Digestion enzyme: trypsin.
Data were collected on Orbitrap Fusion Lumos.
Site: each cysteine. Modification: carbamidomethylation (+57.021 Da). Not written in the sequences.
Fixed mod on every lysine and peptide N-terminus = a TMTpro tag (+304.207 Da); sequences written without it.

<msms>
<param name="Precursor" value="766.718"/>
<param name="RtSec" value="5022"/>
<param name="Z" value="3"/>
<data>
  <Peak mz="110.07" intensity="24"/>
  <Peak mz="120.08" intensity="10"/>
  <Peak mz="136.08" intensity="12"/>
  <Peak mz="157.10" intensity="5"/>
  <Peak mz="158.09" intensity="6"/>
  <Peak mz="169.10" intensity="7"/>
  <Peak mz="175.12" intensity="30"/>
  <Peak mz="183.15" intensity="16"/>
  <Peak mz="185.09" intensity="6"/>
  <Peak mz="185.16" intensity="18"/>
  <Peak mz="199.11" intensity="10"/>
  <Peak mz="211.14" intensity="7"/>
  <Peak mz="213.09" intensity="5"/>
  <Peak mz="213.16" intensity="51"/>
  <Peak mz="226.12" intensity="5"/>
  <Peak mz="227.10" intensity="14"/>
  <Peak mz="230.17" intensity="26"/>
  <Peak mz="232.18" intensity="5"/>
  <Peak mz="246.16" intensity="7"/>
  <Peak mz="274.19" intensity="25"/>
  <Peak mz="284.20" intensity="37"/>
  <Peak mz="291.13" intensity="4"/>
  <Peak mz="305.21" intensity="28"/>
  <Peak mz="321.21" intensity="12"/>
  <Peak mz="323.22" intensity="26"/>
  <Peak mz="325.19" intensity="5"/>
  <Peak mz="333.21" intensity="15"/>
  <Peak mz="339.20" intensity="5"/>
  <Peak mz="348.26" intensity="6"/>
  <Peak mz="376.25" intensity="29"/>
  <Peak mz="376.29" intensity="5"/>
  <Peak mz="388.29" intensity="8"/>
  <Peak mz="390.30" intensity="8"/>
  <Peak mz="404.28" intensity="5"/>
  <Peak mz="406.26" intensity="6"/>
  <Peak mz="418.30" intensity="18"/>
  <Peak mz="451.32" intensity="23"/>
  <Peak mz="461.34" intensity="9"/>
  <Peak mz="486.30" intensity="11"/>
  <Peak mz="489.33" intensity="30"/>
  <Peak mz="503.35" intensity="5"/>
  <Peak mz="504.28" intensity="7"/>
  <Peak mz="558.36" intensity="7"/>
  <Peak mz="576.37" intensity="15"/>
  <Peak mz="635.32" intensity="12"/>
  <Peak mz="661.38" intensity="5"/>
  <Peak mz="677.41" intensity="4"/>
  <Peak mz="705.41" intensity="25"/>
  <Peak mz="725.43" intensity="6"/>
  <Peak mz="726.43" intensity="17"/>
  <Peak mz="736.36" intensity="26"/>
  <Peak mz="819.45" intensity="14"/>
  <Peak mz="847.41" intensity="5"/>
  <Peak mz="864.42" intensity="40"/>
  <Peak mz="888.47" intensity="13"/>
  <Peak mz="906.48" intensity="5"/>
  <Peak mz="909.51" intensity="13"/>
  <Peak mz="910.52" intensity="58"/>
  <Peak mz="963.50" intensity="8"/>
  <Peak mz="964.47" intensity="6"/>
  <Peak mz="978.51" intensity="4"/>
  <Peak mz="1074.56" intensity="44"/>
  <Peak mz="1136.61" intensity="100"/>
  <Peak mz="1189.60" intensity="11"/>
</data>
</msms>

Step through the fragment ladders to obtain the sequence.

The precursor is at m/z 766.718, its charge is 3+, and its neutral mass is 2297.132 Da.

Stepping through the y ions from the C-terminus, beginning from water plus a proton (19.018):
y1 175.12: +156.10 = R
y2 274.19: +99.07 = V
y4 504.28: +230.09 = a gap that fits E + T, or M + V (order open)
y5 635.32: +131.04 = M
y6 736.36: +101.04 = T
y7 864.42: +128.06 = Q
y9 1074.56: +210.14 = a gap that fits L/I + P (order open)
Taking the last y ion from MH+ leaves 1223.58 = unidentified residues

b-ion series, N-terminus onward, starting at 1.007 (a proton):
b1 376.25: +375.24 = A with the terminal +304.21
b2 489.33: +113.08 = L/I
b3 576.37: +87.04 = S
b4 705.41: +129.04 = E
b5 819.45: +114.04 = N
b6 906.48: +87.03 = S
b7 963.50: +57.02 = G

Across the two ladders, b 963.50 to the complement of y 1074.56: 261.09 = a gap that fits C(+57.02) + T, or M(+15.99) + N (order open)

So far the sequence reads ALSENSG[gap 261.09][gap 210.14]QTM[gap 230.09]VR, with masses in place of the unread parts. Mass does not tell L from I, so L stands for either.

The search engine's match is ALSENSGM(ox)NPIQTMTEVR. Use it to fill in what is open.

M(ox)N accounts for the 261.09 gap (calc. 261.078).
PI accounts for the 210.14 gap (calc. 210.137).
TE accounts for the 230.09 gap (calc. 230.090).
Calculated mass 2297.132 Da; observed 2297.132 Da.

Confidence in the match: confident, 99%
Peak annotations:
* 158.09 = y1-NH3
* 175.12 = y1
* 274.19 = y2
* 305.21 = tag ion
* 325.19 = NPI internal
* 339.20 = PIQ internal
* 348.26 = a1
* 376.25 = b1
* 461.34 = a2
* 489.33 = b2
* 504.28 = y4
* 558.36 = b3-H2O
* 576.37 = b3
* 635.32 = y5
* 677.41 = a4
* 705.41 = b4
* 736.36 = y6
* 819.45 = b5
* 864.42 = y7
* 888.47 = b6-H2O
* 906.48 = b6
* 963.50 = b7
* 1074.56 = y9